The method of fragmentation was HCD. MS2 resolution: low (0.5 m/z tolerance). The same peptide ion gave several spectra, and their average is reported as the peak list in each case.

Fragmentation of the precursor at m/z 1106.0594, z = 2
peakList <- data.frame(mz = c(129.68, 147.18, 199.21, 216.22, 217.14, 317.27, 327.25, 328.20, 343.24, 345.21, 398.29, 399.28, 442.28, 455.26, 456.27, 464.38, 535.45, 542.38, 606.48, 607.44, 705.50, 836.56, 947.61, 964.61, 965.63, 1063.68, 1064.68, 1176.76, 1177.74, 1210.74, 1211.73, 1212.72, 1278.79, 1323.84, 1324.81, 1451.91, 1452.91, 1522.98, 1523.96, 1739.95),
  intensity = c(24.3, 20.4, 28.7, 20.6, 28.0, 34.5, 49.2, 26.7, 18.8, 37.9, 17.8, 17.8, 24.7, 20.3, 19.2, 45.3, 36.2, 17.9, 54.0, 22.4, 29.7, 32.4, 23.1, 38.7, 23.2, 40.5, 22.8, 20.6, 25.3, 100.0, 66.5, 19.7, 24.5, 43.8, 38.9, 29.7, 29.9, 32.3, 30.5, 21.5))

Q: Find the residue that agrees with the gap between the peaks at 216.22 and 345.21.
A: Gap 128.99: glutamate (E), residue mass 129.04.

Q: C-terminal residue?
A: Lysine [K].

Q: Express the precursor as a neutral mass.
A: M = (m/z − 1.00728) × 2 = 2210.104 Da.

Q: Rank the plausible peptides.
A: GASEQSEAQIFVQMVAAFGLK
Est. probability: 0.99

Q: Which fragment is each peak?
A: 147.18 y1; 216.22 b3; 317.27 y3; 327.25 b4-H2O; 345.21 b4; 455.26 b5-H2O; 464.38 y4; 535.45 y5; 542.38 b6-H2O; 606.48 y6; 607.44 y6 isotope; 705.50 y7; 836.56 y8; 947.61 y9-NH3; 964.61 y9; 965.63 y9 isotope; 1063.68 y10; 1064.68 y10 isotope; 1210.74 y11; 1211.73 y11 isotope; 1323.84 y12; 1324.81 y12 isotope; 1451.91 y13; 1452.91 y13 isotope; 1522.98 y14; 1523.96 y14 isotope

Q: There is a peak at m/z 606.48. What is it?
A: Ion: y6. m/z: 606.48. Corresponds to the last 6 residues (AAFGLK), charge 1+.

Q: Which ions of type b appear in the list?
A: b3 and b4.